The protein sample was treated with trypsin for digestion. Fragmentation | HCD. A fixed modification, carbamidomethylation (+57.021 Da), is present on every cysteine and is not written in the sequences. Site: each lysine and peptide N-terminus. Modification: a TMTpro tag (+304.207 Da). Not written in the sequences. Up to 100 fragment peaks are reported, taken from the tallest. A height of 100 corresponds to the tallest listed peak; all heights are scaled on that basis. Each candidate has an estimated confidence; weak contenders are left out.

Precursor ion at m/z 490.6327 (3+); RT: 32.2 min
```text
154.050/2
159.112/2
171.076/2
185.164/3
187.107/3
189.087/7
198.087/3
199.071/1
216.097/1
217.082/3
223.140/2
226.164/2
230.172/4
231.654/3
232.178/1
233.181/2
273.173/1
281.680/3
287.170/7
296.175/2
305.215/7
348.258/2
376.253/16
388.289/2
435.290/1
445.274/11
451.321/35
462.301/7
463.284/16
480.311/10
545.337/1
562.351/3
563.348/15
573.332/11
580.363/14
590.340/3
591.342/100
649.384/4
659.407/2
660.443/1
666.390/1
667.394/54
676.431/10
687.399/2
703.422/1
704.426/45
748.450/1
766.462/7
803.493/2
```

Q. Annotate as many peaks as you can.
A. 159.112 internal VS-CO; 187.107 internal VS; 189.087 internal SE-CO; 198.087 internal SQ-H2O; 199.071 internal SE-H2O; 216.097 internal SQ; 217.082 internal SE; 226.164 y1^2+; 281.680 y2-H2O^2+; 305.215 intact tag; 348.258 a1; 376.253 b1; 435.290 a2; 445.274 b2-H2O; 451.321 y1; 463.284 b2; 562.351 y2-H2O; 563.348 a3; 573.332 b3-H2O; 580.363 y2; 591.342 b3; 649.384 y3-H2O; 667.394 y3; 676.431 a4; 687.399 b4-NH3; 704.426 b4; 748.450 y4-H2O; 766.462 y4; 803.493 b5

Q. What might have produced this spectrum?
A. {"ASQLVSEK": "99%"}